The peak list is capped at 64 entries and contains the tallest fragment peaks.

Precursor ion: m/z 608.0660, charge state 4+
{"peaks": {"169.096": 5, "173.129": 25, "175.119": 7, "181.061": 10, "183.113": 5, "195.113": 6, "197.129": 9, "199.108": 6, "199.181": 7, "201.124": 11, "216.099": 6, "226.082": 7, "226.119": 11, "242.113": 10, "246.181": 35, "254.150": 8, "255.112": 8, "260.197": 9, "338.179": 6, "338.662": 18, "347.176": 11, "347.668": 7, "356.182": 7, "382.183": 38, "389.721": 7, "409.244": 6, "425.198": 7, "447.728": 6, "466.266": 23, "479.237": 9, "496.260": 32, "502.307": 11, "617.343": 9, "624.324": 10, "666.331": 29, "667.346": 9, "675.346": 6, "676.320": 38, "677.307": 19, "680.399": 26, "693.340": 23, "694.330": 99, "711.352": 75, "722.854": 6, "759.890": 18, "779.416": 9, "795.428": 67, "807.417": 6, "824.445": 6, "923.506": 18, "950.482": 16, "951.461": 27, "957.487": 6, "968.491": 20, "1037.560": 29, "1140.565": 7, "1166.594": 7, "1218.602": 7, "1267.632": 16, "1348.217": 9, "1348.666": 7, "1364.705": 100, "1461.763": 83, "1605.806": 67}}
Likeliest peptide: QNRPQSISGPPTENKDTLGYVK
Conf.: 0.99
PTMs: none
Elemental formula: C104H169N31O36
Share of listed intensity explained: 78%
Cleavages seen: 16 of 21
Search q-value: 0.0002
Stretches of unproven order: Q1-P4, T17-L18, V21-K22
Assigned peaks: y2 +VK = 246.18, y3 +Y = 409.24, y4 +G = 466.27, y6 +TL = 680.40, y7 +D = 795.43, y8 +K = 923.51, y9 +N = 1037.56, y10 +E = 1166.59, y11 +T = 1267.63, y12 +P = 1364.71, y13 +P = 1461.76, y14 2+ +G = 759.89, y15 +S = 1605.81, b4 = 496.26, b5 +Q = 624.32, b6 +S = 711.35, b6 2+ = 356.18, b7 +I = 824.45, b9 +SG = 968.49, b2-NH3 = 226.08, b3-NH3 = 382.18, b4-NH3 = 479.24, b6-H2O = 693.34, b6-NH3 = 694.33, b6-H2O 2+ = 347.18, b6-NH3 2+ = 347.67, b7-NH3 = 807.42, b8-NH3 2+ = 447.73, b9-H2O = 950.48, b9-NH3 = 951.46, int SI-CO = 173.13, int SI-H2O = 183.11, int PP = 195.11, int PT = 199.11, int SI = 201.12, int QS = 216.10, int PQ = 226.12, int SGP = 242.11

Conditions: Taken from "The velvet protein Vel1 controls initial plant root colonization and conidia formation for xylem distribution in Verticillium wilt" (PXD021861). Sample organism: Verticillium dahliae JR2. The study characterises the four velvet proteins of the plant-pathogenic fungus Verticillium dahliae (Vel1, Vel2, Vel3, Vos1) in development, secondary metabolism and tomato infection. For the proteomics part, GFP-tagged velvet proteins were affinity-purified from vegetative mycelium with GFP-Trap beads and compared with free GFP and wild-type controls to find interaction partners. Mycelium grown 72 h in potato dextrose medium; lysate GFP-Trap pull-down, glycine elution, chloroform-methanol precipitation, RapiGest, trypsin digestion, StageTip cleanup; nanoLC on PepMap C18 50 cm column, Q Exactive HF, HCD, label-free quantification. Experimental condition: strain: JR2; material: mycelium; medium: potato dextrose medium; time: 72 h growth; extract: GFP-Trap affinity pull-down. Protease used: trypsin. Spectra were acquired on Q Exactive HF. Note that fragments of known charge are reported as if singly charged.